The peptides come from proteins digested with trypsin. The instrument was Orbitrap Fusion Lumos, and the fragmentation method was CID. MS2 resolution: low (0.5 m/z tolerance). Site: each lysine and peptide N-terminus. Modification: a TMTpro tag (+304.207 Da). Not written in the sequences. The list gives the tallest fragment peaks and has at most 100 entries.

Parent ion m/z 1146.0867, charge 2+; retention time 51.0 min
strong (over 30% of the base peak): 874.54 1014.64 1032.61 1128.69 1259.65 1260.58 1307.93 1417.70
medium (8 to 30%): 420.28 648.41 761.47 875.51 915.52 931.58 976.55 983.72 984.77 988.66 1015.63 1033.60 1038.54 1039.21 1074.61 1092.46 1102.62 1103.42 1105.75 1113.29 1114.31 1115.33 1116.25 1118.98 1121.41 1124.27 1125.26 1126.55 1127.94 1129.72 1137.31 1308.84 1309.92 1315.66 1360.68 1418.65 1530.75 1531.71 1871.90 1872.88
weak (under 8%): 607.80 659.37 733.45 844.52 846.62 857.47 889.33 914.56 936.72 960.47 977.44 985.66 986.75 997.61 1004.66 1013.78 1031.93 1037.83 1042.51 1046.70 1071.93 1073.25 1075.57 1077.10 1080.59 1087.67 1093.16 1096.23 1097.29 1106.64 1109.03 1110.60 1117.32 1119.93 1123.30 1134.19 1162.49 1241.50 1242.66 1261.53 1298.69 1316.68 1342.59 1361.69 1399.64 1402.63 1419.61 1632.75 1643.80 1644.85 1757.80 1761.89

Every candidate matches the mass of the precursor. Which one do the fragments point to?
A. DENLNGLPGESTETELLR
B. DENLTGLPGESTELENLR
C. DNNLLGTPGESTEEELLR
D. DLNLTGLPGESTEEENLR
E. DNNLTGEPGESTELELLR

It is C, DNNLLGTPGESTEEELLR.

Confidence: 99%
Peaks accounted for: 659.37 (y5), 976.55 (y8), 1105.75 (y9), 1259.65 (y11), 1360.68 (y12), 1417.70 (y13), 1530.75 (y14), 1643.80 (y15), 1871.90 (y17), 420.28 (b1), 648.41 (b3), 761.47 (b4), 874.54 (b5), 931.58 (b6), 1032.61 (b7), 1315.66 (b10), 1402.63 (b11), 1632.75 (b13), 1761.89 (b14), 1087.67 (y9-H2O), 1342.59 (y12-H2O), 1399.64 (y13-H2O), 857.47 (b5-NH3), 914.56 (b6-NH3), 1014.64 (b7-H2O), 1298.69 (b10-NH3), 733.45 (a4), 846.62 (a5), 1004.66 (a7), 1137.31 (p-H2O 2+), 875.51 (b5 isotope), 977.44 (y8 isotope), 1033.60 (b7 isotope), 1106.64 (y9 isotope), 1260.58 (y11 isotope), 1316.68 (b10 isotope), 1361.69 (y12 isotope), 1418.65 (y13 isotope), 1531.71 (y14 isotope), 1644.85 (y15 isotope)